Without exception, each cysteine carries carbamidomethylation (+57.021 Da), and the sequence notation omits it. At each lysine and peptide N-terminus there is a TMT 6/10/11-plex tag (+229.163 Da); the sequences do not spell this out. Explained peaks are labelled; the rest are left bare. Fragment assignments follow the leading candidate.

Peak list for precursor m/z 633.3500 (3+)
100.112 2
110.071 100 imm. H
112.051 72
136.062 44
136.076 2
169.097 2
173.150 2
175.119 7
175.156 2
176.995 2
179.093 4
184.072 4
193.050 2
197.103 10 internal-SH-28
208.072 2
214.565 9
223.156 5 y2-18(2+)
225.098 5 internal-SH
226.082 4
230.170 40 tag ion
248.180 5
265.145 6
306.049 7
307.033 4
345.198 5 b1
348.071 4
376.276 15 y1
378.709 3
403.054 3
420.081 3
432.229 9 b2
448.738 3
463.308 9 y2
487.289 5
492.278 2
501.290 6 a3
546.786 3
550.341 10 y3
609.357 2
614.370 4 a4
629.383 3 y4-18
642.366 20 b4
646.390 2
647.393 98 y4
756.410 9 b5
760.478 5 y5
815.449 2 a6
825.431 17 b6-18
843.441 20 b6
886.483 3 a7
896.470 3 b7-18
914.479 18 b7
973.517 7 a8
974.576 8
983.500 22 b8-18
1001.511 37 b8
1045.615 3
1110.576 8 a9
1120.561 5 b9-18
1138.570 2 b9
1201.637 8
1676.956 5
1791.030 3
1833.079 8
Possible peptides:
1. DSPINSASHIPSSK 0.99
Calculated mass: 1897.0311 Da
Intensity explained: 67%
Backbone bonds with an ion: 12 of 13

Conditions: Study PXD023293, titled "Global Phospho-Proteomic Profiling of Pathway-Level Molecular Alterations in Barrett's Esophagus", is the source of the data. The sample was obtained from Homo sapiens. The sample: material: esophageal biopsy; multiplexed: Barrett's esophagus, paired adjacent normal and non-Barrett's control biopsies. Proteins were digested with trypsin. Data acquired on Q Exactive HF-X. Where isotope peaks gave a fragment's charge, it was converted to its singly charged m/z.